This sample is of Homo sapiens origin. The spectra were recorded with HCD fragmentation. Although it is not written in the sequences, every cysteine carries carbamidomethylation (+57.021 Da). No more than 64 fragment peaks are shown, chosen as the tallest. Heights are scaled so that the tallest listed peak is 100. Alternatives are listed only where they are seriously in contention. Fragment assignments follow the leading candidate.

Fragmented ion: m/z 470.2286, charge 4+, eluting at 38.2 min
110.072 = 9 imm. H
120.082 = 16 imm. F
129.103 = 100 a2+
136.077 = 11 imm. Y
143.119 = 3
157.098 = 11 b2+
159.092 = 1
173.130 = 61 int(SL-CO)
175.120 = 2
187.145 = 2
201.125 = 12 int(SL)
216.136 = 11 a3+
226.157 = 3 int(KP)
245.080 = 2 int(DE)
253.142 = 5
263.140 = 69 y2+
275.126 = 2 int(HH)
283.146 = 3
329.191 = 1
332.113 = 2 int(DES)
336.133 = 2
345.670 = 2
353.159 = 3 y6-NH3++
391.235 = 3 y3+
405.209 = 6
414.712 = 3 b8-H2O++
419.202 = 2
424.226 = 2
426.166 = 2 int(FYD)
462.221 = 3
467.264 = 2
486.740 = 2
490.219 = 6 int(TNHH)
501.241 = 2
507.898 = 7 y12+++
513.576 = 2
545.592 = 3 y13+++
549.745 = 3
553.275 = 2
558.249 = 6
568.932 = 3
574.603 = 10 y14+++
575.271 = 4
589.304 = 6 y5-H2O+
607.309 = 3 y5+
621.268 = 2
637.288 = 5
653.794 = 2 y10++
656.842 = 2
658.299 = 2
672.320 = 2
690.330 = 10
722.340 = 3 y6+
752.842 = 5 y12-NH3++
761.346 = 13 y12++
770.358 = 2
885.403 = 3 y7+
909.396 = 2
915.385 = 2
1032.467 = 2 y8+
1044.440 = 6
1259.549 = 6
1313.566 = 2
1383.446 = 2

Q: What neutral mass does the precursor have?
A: 1876.885 Da, i.e. (m/z − 1.00728) × 4.

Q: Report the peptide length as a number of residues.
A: 16 residues.

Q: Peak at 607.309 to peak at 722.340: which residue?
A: Observed 115.031, residue mass 115.027, matched to aspartate (D).

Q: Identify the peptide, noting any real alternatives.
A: GVSLTNHHFYDESKPF - 99%

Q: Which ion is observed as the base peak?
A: m/z 129.103 corresponds to a2+, i.e. the first 2 residues (GV), charge 1+, minus CO.